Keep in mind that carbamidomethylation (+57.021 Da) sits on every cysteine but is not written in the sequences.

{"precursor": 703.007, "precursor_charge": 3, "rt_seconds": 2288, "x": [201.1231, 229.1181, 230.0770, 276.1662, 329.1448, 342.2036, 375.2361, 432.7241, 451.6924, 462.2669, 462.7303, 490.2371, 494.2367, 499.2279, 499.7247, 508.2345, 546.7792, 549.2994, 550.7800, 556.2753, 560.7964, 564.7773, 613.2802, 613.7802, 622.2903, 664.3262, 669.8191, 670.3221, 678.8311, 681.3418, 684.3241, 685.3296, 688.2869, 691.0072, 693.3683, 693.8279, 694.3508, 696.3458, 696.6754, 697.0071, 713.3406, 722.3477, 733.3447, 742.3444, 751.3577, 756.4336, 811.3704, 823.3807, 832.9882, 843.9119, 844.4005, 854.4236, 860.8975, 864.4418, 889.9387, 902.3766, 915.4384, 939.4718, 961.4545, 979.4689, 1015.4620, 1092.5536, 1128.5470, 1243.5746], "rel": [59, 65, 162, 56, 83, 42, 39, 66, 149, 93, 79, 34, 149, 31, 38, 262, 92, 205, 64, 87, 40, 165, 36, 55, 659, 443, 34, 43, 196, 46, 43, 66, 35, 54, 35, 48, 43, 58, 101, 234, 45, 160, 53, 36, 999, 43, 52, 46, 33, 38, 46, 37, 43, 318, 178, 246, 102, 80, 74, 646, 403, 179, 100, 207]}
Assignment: DNVAREGCILDLSDSSVTR (prob. 0.99)
Matched intensity: 85% | Bonds covered: 15 of 18 | Observed mass: 2105.999 Da
Fragment annotation: 751.3577 y7; 622.2903 b11^2; 979.4689 y9; 664.3262 y6; 1015.4620 b9; 864.4418 y8; 508.2345 b9^2; 902.3766 b8; 697.0071 prec-H2O^3; 1243.5746 b11; 549.2994 y5; 678.8311 b12^2; 1092.5536 y10; 889.9387 y16^2; 564.7773 b10^2; 230.0770 b2; 722.3477 b13^2; 451.6924 b8^2; 1128.5470 b10; 462.2669 y4; 546.7792 y10^2; 329.1448 b3; 939.4718 y17^2; 961.4545 y9-H2O; 685.3296 b6; 432.7241 y8^2; 229.1181 internal LD; 201.1231 internal LS; 276.1662 y2; 613.7802 b11-NH3^2; 733.3447 y7-H2O; 823.3807 b15^2; 713.3406 b13-H2O^2; 670.3221 b12-NH3^2; 342.2036 internal ILD; 375.2361 y3; 499.7247 b9-NH3^2; 854.4236 y15^2; 613.2802 b11-H2O^2; 742.3444 b7; 490.2371 y9^2; 499.2279 b9-H2O^2

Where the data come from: The sample: run type: standard. Precursor fragmentation: HCD. These are synthetic peptides, not a digest.